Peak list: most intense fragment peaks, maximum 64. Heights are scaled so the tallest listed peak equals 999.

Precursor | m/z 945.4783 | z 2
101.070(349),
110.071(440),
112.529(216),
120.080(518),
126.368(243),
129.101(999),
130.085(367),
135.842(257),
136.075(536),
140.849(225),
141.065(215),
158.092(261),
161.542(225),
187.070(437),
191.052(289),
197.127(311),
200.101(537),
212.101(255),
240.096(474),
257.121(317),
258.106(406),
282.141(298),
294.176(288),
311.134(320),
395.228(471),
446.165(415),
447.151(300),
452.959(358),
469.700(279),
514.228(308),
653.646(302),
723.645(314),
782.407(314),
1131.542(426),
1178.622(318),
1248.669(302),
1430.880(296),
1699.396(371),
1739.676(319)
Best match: ADAQQQADNIDLVLTFK
Certainty: 90%
Chemical formula: C82H132N22O29; Calculated monoisotopic mass: 1888.9531 Da; Precursor error: -5.8 ppm; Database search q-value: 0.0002; Precursor neutral mass: 1888.942 Da
Ions assigned:
101.070(349) <Q immonium>,
110.071(440) <?>,
112.529(216) <?>,
120.080(518) <F immonium>,
126.368(243) <?>,
129.101(999) <y(1)-H2O>,
130.085(367) <y(1)-NH3>,
135.842(257) <?>,
136.075(536) <?>,
140.849(225) <?>,
141.065(215) <?>,
158.092(261) <?>,
161.542(225) <?>,
187.070(437) <b(2)>,
191.052(289) <?>,
197.127(311) <?>,
200.101(537) <?>,
212.101(255) <?>,
240.096(474) <b(3)-H2O>,
257.121(317) <?>,
258.106(406) <b(3)>,
282.141(298) <?>,
294.176(288) <y(2)>,
311.134(320) <?>,
395.228(471) <y(3)>,
446.165(415) <?>,
447.151(300) <?>,
452.959(358) <?>,
469.700(279) <?>,
514.228(308) <b(5)>,
653.646(302) <?>,
723.645(314) <?>,
782.407(314) <?>,
1131.542(426) <?>,
1178.622(318) <?>,
1248.669(302) <y(11)>,
1430.880(296) <?>,
1699.396(371) <?>,
1739.676(319) <?>

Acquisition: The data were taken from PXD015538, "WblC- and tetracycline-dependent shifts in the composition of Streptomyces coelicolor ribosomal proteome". The sample was obtained from Streptomyces coelicolor A3(2). YEME cultures treated with 0.25 µg/ml tetracycline for 2 h; 70S ribosomes purified by sucrose gradient, urea denatured, reduced, alkylated, trypsin digested, C18 cleaned; nanoLC C18 100 min gradient, Q Exactive HCD, label-free quantification in MaxQuant. Sample details: strain: A3(2); material: 70S ribosome fraction; genotype: wild type; treatment: untreated. The protein sample was treated with trypsin for digestion. Instrument = Q Exactive; fragmentation = HCD.